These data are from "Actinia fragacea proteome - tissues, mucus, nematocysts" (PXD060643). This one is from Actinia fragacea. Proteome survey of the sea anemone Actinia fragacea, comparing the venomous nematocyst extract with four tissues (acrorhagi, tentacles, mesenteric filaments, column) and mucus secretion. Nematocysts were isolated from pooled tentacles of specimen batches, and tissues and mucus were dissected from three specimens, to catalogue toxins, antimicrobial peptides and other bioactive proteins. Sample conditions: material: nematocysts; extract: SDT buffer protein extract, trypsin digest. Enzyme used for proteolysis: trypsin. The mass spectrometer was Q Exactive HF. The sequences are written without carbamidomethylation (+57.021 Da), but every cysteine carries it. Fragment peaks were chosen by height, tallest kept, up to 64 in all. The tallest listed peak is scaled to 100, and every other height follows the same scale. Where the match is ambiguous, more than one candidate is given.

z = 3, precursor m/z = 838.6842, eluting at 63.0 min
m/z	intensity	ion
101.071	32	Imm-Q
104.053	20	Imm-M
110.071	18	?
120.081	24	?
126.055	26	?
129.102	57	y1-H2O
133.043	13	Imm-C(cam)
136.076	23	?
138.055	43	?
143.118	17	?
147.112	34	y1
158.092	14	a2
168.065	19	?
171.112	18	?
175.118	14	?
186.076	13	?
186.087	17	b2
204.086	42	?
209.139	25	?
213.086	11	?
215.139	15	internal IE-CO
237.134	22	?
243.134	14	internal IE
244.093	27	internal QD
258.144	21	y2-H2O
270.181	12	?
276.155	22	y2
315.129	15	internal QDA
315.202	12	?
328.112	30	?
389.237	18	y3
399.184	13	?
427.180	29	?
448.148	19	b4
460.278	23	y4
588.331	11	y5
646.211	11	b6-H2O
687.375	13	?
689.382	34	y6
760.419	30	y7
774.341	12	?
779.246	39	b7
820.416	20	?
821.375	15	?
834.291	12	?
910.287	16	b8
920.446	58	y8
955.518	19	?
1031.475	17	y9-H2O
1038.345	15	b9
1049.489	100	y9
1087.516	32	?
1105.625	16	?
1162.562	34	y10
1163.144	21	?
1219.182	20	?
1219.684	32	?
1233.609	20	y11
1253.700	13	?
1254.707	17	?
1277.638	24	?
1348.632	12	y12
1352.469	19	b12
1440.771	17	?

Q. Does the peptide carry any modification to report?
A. Yes, this peptide has oxidation on M4.

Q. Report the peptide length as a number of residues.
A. It has 22 residues.

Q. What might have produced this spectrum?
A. NADM(+15.99)SEDMQQDAIECATQAIEK, confident, 99%

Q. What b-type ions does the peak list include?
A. b2, b4, b7, b8, b9 and b12.

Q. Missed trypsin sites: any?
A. None.

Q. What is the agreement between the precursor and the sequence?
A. The calculated m/z is 838.6858, so the error is -1.9 ppm.

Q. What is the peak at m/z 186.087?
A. The identity of the m/z 186.087 peak is b2: the first 2 residues (NA), charge 1+.